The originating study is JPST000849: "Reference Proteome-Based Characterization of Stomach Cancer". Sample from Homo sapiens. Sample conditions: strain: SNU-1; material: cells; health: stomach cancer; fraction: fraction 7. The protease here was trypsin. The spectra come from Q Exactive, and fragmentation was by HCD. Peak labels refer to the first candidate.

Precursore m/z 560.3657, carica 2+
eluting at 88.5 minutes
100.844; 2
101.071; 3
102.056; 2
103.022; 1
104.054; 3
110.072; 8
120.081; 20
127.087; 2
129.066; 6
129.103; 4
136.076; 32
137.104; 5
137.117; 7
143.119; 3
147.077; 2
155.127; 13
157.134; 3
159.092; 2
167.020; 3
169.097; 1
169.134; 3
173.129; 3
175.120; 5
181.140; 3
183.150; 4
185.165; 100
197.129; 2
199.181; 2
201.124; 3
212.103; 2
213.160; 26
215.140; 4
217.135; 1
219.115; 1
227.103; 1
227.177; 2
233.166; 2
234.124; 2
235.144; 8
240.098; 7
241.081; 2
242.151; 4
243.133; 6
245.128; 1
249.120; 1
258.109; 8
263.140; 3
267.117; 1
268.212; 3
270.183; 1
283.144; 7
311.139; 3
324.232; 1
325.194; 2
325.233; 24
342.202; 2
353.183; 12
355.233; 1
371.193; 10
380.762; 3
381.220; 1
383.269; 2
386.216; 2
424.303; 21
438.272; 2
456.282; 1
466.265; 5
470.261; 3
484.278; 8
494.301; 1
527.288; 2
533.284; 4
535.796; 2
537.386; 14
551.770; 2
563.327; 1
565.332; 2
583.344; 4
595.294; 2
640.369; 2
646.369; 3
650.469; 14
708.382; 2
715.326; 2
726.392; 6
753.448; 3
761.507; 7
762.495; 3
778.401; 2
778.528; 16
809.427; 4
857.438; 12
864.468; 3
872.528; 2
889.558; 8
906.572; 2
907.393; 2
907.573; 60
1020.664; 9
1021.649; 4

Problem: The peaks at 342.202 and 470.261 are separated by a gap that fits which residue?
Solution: Measured gap 128.059 versus residue mass 128.059: a match to glutamine (Q).

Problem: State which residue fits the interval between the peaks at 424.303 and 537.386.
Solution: For a gap of 113.083, the match is leucine or isoleucine (L/I), with residue mass 113.084.

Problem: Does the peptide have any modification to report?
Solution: Yes, the peptide is modified: a heavy SILAC label on K10.

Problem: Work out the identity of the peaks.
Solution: y1 +K(+8) = 155.127, y2 +L = 268.212, y3 +G = 325.233, y4 +V = 424.303, y5 +L = 537.386, y6 +L = 650.469, y7 +Q = 778.528, y8 +E = 907.573, y9 +I = 1020.664, b2 +VI = 213.160, b3 +E = 342.202, b4 +Q = 470.261, b5 +L = 583.344, y1-H2O = 137.117, y7-NH3 = 761.507, y8-H2O = 889.558, b5-H2O = 565.332, a2 = 185.165, int LL-CO = 199.181, int IE-CO = 215.140, int LL = 227.177, int EQ-H2O = 240.098, int QL = 242.151, int IE = 243.133, int EQ = 258.109, int LVG = 270.183, int IEQ-H2O = 353.183, int QLL = 355.233, int IEQ = 371.193, int LLVG = 383.269, int IEQL = 484.278, immonium Q = 101.071, immonium E = 102.056

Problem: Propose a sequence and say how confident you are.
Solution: VIEQLLVGLK(+8) 0.99

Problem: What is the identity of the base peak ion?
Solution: Ion a2 is the peak at m/z 185.165: the first 2 residues (VI), charge 1+, minus CO.